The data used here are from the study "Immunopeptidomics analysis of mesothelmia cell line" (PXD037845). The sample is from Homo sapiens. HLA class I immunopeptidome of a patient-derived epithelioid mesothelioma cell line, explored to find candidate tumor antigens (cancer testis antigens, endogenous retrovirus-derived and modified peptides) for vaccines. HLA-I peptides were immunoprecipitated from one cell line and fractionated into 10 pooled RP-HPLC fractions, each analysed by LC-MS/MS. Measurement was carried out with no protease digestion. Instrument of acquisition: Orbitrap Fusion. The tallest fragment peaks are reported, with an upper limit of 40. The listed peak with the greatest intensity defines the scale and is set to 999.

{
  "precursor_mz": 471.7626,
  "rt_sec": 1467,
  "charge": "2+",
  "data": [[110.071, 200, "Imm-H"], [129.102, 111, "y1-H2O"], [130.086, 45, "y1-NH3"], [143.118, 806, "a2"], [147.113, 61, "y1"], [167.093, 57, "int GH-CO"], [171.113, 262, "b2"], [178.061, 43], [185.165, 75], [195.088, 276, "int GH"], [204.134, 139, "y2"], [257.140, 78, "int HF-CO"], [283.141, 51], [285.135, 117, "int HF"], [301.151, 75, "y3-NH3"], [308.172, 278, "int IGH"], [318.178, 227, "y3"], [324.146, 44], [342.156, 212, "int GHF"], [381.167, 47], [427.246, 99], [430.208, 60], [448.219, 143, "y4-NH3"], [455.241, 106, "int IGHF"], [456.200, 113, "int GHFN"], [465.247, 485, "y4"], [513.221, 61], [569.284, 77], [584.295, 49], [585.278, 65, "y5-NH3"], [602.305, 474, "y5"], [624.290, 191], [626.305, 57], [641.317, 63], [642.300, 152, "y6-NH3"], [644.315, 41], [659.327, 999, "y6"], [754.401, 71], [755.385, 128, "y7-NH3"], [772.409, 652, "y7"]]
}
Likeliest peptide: AVIGHFNGK
Confidence in the match: 99%
Theoretical neutral mass: 941.5083 Da
Precursor mass error: +2.5 ppm
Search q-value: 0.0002
From protein: RNA-binding motif, single-stranded-interacting protein 1 (RBMS1, P29558)
Protein's organism: Homo sapiens
Residues whose order the peaks leave open: A1-V2